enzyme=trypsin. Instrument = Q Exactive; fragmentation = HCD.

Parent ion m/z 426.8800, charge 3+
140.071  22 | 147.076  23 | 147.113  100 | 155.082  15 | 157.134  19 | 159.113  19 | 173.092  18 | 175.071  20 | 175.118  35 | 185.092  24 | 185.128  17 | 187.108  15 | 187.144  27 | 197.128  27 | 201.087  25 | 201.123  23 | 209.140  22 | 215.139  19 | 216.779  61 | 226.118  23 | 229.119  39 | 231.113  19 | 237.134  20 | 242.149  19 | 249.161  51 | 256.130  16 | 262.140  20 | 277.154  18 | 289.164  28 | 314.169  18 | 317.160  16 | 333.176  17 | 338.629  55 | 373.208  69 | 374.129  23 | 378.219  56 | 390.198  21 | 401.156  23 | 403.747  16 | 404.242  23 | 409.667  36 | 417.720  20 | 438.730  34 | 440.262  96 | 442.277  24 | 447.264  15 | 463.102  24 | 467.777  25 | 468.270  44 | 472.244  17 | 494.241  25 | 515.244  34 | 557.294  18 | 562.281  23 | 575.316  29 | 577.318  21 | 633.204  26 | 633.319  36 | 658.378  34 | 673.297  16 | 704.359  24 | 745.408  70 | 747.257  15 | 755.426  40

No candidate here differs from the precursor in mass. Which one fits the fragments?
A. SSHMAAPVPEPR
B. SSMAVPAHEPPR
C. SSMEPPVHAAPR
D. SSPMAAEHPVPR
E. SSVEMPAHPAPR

Option E, SSVEMPAHPAPR.

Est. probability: 0.99
Fragment ions:
| m/z | ion |
|---|---|
| 440.262 | y4 |
| 745.408 | y7 |
| 373.208 | y7++ |
| 175.118 | y1 |
| 438.730 | y8++ |
| 289.164 | y5++ |
| 494.241 | y9-H2O++ |
| 147.076 | a2 |
| 577.318 | y5 |
| 175.071 | b2 |
| 256.130 | b3-H2O |